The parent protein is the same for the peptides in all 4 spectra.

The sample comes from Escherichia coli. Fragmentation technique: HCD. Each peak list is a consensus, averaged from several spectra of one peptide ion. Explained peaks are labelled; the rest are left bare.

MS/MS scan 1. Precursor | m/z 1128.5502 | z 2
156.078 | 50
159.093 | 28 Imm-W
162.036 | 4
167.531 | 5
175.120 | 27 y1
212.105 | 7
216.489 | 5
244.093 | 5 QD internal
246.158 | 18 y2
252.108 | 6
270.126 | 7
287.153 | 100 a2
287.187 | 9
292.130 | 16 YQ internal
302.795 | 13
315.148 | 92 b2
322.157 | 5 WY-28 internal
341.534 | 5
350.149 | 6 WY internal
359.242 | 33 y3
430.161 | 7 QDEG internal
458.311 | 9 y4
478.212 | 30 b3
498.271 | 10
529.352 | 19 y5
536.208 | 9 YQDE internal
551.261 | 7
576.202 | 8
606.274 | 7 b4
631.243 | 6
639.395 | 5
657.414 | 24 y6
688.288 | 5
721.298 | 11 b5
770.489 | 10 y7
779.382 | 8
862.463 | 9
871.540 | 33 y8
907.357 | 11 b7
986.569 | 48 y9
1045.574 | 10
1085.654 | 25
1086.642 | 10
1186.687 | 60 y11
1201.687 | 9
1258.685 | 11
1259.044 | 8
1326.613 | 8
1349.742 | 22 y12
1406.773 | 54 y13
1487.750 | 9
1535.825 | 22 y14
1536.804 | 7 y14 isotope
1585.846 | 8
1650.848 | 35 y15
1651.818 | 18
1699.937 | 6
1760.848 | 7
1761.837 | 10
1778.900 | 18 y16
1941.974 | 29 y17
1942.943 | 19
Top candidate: [Carbamidomethyl]-AWYQDEGYTVDTIQAVLAR - confident

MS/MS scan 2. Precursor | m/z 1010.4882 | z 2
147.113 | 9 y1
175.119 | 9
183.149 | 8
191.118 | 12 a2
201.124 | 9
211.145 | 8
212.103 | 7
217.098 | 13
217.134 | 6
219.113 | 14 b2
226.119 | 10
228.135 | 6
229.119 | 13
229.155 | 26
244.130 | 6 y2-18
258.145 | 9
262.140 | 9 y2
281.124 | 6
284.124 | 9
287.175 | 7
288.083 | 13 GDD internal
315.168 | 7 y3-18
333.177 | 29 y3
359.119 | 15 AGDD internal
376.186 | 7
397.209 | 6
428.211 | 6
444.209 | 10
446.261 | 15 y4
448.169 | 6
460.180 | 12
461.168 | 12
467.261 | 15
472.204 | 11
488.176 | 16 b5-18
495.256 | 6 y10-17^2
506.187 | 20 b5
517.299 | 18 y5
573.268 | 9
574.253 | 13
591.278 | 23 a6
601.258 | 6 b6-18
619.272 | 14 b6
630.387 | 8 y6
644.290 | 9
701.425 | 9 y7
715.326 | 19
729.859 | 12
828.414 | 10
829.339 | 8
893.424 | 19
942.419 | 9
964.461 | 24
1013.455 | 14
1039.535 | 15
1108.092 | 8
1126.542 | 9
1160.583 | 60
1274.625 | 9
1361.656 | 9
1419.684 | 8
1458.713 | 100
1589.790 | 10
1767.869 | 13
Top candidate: FAGDDLPSNPVAC[Dioxidation]ALAIADK - confident

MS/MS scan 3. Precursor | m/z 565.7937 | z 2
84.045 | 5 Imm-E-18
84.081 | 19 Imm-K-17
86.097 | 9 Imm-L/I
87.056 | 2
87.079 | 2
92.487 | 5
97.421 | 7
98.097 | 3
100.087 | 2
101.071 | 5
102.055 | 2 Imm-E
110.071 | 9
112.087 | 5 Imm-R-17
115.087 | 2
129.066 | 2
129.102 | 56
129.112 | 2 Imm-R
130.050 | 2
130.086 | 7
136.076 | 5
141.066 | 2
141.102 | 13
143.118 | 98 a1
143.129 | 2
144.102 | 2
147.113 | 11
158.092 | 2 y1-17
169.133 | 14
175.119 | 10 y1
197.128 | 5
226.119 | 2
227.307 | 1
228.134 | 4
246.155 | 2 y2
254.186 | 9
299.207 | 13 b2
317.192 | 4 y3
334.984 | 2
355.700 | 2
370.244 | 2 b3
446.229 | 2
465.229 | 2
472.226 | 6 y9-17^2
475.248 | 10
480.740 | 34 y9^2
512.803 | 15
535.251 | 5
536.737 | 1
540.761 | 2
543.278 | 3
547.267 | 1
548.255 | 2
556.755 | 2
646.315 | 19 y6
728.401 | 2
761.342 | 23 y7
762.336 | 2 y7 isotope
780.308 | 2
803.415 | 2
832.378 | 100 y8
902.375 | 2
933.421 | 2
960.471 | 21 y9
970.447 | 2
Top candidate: [Carbamidomethyl]-IKADAEEAAR - confident

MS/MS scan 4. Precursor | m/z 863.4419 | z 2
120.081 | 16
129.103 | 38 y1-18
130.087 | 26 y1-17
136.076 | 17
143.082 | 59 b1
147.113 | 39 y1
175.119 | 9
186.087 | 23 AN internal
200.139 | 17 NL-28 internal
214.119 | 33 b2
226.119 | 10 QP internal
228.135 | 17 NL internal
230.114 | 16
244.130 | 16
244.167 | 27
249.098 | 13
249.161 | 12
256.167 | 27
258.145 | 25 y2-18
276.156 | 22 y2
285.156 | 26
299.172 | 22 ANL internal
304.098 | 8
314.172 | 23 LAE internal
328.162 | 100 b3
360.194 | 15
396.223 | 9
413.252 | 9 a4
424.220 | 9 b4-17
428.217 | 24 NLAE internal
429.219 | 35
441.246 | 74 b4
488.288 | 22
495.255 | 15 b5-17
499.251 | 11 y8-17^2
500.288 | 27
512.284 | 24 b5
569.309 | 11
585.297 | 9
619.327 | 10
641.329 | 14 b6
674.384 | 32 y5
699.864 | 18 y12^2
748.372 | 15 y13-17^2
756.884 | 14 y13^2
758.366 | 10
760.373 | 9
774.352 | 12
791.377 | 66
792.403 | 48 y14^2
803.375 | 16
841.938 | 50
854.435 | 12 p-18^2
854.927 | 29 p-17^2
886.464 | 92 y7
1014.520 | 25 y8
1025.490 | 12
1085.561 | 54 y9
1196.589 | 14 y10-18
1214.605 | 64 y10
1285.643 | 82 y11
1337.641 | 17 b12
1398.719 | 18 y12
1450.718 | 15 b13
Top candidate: [Carbamyl]-VANLAEAQPDREIEK - confident

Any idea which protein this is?
Glycine--tRNA ligase beta subunit (glyS, P00961).

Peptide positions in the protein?
VANLAEAQPDREIEK (58-72), IKADAEEAAR (226-235), FAGDDLPSNPVACALAIADK (438-457), AWYQDEGYTVDTIQAVLAR (534-552).

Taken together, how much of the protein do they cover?
Covered: 64 of 689 residues = 9%.